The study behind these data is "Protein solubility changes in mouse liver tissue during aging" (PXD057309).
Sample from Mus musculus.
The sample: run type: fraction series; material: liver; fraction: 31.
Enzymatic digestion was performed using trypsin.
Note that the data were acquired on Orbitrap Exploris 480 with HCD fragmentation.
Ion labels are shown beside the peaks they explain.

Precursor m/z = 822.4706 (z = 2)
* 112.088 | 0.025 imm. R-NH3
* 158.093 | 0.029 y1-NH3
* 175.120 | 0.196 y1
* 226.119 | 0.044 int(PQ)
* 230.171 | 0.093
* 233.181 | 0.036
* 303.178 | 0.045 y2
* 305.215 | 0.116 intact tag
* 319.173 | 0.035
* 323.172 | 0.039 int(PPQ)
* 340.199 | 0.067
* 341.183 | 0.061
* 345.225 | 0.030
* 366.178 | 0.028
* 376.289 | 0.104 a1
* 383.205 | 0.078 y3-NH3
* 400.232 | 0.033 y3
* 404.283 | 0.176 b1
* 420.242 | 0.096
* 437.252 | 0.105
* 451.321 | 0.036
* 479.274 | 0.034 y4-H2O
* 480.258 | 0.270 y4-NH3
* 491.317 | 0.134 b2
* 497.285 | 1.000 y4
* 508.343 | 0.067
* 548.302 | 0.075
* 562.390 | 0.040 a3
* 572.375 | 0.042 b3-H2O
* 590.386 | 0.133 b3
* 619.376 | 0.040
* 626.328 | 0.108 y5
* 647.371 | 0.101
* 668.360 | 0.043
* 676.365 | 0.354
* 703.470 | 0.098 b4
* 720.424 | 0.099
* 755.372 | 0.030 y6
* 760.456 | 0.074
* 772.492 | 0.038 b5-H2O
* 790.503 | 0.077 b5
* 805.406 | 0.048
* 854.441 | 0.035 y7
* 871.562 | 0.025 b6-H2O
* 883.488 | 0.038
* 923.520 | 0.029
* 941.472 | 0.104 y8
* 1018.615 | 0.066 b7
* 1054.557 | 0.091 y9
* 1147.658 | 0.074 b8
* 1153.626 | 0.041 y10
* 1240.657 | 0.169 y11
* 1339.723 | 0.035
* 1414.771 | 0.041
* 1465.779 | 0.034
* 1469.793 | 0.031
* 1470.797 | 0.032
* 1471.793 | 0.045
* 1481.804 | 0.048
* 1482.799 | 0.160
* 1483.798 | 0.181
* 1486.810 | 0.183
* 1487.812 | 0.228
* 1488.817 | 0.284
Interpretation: [TMTpro]-VSVISVEEPPQR, probability 0.99
Formula: C66[13C]7H123N17[15N]2O23
Monoisotopic mass: 1642.9215 Da
Precursor error: +3.1 ppm
Backbone bonds with an ion: 11 of 11
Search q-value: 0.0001
Source protein: Electron transfer flavoprotein subunit beta (Etfb, Q9DCW4)
Observed mass: 1642.927 Da